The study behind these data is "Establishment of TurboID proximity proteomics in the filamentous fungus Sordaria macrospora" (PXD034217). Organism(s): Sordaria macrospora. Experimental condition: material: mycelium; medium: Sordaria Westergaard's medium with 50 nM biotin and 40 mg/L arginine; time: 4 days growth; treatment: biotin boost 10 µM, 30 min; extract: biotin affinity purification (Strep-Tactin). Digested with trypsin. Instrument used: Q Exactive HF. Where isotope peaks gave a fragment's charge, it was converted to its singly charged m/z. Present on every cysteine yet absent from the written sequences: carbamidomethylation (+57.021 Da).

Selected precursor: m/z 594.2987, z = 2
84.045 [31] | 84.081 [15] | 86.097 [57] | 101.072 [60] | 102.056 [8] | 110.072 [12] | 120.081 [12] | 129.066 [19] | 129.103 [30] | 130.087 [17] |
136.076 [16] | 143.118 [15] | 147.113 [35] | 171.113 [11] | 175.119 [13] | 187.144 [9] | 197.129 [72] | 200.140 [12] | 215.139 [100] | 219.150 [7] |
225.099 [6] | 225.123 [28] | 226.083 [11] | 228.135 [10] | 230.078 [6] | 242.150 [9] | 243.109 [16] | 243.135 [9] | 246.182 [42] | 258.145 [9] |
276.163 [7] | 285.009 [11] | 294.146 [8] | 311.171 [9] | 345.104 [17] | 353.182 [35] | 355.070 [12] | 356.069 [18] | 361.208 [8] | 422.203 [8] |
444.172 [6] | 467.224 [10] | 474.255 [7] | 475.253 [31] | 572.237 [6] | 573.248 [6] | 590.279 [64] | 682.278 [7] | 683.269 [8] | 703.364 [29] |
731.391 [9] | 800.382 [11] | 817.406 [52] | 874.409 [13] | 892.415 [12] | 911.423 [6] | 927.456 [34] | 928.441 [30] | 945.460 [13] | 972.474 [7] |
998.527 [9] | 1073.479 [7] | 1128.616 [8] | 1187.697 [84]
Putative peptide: EIQNIDNDVK
Confidence in the match: secure
Theoretical neutral mass: 1186.5830 Da
Intensity explained: 64%
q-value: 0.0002
Organism: Sordaria macrospora
Measured neutral mass: 1186.583 Da
Interpreted peaks:
84.045 [31] "imm. E-H2O" | 84.081 [15] "imm. K-NH3" | 86.097 [57] "imm. L/I" | 101.072 [60] "imm. Q" | 102.056 [8] "a1" | 110.072 [12] "unassigned" | 120.081 [12] "unassigned" | 129.066 [19] "unassigned" | 129.103 [30] "y1-H2O" | 130.087 [17] "y1-NH3" |
136.076 [16] "unassigned" | 143.118 [15] "unassigned" | 147.113 [35] "y1" | 171.113 [11] "unassigned" | 175.119 [13] "unassigned" | 187.144 [9] "unassigned" | 197.129 [72] "unassigned" | 200.140 [12] "internal NI-CO" | 215.139 [100] "a2" | 219.150 [7] "unassigned" |
225.099 [6] "unassigned" | 225.123 [28] "b2-H2O" | 226.083 [11] "unassigned" | 228.135 [10] "internal NI" | 230.078 [6] "internal DN" | 242.150 [9] "internal IQ" | 243.109 [16] "internal QN" | 243.135 [9] "b2" | 246.182 [42] "y2" | 258.145 [9] "unassigned" |
276.163 [7] "unassigned" | 285.009 [11] "unassigned" | 294.146 [8] "unassigned" | 311.171 [9] "unassigned" | 345.104 [17] "internal DND" | 353.182 [35] "b3-H2O" | 355.070 [12] "unassigned" | 356.069 [18] "unassigned" | 361.208 [8] "y3" | 422.203 [8] "unassigned" |
444.172 [6] "internal DNDV" | 467.224 [10] "b4-H2O" | 474.255 [7] "unassigned" | 475.253 [31] "y4" | 572.237 [6] "unassigned" | 573.248 [6] "y5-NH3" | 590.279 [64] "y5" | 682.278 [7] "unassigned" | 683.269 [8] "unassigned" | 703.364 [29] "y6" |
731.391 [9] "unassigned" | 800.382 [11] "y7-NH3" | 817.406 [52] "y7" | 874.409 [13] "unassigned" | 892.415 [12] "unassigned" | 911.423 [6] "unassigned" | 927.456 [34] "y8-H2O" | 928.441 [30] "y8-NH3" | 945.460 [13] "y8" | 972.474 [7] "unassigned" |
998.527 [9] "unassigned" | 1073.479 [7] "unassigned" | 1128.616 [8] "unassigned" | 1187.697 [84] "unassigned"